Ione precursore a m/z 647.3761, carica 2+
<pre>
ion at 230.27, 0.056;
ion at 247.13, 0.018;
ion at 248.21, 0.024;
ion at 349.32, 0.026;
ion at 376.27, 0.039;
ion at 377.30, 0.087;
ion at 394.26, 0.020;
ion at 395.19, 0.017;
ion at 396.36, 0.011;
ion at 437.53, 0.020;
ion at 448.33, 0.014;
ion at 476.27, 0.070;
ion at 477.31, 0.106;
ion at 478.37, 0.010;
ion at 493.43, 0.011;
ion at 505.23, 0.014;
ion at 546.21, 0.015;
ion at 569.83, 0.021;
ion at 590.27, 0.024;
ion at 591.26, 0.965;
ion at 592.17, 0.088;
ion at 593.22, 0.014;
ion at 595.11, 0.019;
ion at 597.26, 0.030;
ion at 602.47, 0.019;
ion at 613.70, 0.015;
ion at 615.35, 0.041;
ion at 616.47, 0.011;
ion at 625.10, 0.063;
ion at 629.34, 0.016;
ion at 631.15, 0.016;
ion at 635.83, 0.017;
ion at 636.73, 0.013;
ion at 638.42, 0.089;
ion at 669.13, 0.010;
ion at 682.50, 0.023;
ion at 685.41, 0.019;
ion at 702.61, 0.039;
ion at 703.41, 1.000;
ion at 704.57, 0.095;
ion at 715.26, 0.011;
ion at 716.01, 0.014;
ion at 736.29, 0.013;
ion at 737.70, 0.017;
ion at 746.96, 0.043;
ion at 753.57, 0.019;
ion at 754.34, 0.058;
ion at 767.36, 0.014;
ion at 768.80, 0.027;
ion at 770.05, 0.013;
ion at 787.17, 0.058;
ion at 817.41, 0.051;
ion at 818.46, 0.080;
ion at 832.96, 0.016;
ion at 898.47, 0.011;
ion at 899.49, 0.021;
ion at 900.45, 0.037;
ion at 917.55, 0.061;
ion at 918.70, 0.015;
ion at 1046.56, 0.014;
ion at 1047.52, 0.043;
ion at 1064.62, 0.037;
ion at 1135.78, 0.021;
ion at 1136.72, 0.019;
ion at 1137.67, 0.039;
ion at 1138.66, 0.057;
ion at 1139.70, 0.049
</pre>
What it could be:
  [+229.1629]-FVDPETK[+229.1629] (0.99)
Chemical formula: C54[13C]8H98N10[15N]2O17 | Calculated mass: 1292.7382 Da | Error: -0.4 ppm | Matched intensity: 69% | Cleavages seen: 5 of 6 | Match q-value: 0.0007 | Species: Paratrimastix pyriformis
Assigned peaks: a1 at 349.32 | y1 at 376.27 | b1 at 377.30 | b2 at 476.27 | y2 at 477.31 | y2+i at 478.37 | b3 at 591.26 | b3+i at 592.17 | p-H2O^2 at 638.42 | y4 at 703.41 | y4+i at 704.57 | b5 at 817.41 | y5 at 818.46 | y6-H2O at 899.49 | y6 at 917.55 | y6+i at 918.70

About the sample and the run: The specimen is from Paratrimastix pyriformis. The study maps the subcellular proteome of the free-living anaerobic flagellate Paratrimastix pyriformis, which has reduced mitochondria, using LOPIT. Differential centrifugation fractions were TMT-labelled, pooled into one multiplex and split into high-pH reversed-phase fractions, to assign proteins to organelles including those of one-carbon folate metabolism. Recorded for this sample: material: cells; tmt channels: differential centrifugation subcellular fractions (LOPIT). Proteins were cut into peptides with trypsin. Acquisition details: instrument Orbitrap Fusion, fragmentation CID. Low-resolution MS/MS; allow 0.5 m/z on fragment masses.